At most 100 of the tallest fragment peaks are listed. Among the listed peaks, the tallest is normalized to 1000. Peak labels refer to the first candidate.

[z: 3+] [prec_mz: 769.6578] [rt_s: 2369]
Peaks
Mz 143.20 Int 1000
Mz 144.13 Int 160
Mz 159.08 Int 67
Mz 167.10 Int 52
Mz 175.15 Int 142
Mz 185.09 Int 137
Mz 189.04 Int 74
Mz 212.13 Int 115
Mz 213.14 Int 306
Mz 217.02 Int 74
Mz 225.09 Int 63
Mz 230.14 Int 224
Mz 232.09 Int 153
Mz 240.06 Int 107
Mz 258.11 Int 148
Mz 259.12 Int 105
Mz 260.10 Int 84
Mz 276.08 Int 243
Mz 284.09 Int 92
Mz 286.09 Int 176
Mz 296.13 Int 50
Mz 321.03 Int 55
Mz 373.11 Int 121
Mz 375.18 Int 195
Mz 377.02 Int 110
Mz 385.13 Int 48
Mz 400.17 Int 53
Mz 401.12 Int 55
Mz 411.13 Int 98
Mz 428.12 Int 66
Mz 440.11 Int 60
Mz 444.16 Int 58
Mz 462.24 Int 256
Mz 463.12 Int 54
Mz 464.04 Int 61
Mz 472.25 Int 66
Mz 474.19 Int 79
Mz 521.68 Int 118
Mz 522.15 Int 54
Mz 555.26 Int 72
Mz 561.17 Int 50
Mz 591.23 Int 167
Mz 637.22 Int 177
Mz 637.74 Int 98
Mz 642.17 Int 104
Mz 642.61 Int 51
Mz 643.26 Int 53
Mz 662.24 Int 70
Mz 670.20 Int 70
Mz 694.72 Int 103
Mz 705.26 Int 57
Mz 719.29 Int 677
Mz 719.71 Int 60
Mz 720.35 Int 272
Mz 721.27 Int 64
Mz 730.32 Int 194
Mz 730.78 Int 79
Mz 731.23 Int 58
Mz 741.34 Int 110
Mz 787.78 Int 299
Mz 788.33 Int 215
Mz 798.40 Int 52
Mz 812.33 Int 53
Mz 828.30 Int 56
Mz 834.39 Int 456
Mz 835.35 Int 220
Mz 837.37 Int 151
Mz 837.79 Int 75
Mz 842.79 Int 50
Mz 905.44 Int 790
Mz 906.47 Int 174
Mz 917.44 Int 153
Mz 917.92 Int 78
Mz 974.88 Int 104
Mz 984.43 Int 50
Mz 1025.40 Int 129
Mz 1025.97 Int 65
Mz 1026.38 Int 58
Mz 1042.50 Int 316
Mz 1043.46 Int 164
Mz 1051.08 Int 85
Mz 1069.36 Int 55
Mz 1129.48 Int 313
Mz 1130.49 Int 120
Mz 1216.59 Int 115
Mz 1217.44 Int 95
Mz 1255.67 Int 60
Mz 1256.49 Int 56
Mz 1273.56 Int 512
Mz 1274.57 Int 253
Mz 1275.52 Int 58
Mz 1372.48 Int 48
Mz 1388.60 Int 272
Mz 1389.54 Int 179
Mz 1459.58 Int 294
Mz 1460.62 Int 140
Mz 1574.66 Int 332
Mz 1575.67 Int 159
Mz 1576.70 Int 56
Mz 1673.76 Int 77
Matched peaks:
175.15: y1 +R
276.08: y2 +T
462.24: y3 +W
232.09: y3(2+)
591.23: y4 +E
296.13: y4(2+)
662.24: y5 +A
719.29: y6 +G
834.39: y7 +D
905.44: y8 +A
1042.50: y9 +H
521.68: y9(2+)
1129.48: y10 +S
1216.59: y11 +S
1273.56: y12 +G
637.22: y12(2+)
1388.60: y13 +D
694.72: y13(2+)
1459.58: y14 +A
730.32: y14(2+)
1574.66: y15 +D
787.78: y15(2+)
1673.76: y16 +V
837.37: y16(2+)
917.44: y17(2+) +C[Carbamidomethyl]
974.88: y18(2+) +D
258.11: b2 +[Carbamidomethyl]-LS
474.19: b4 +TD
240.06: b2-H2O
143.20: a1
230.14: a2
1025.40: y19(2+) or y9-NH3
159.08: imm(W)
463.12: y3+i
835.35: y7+i
906.47: y8+i
1043.46: y9+i
1130.49: y10+i
1217.44: y11+i
1274.57: y12+i
1389.54: y13+i
1460.62: y14+i
1575.67: y15+i
Candidate: [Carbamidomethyl]-LSTDC[Carbamidomethyl]VDADGSSHADGAEWTR
ID confidence: 0.60

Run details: The sample was digested using trypsin. Peptides were fragmented with HCD. Low-resolution MS/MS; allow 0.5 m/z on fragment masses.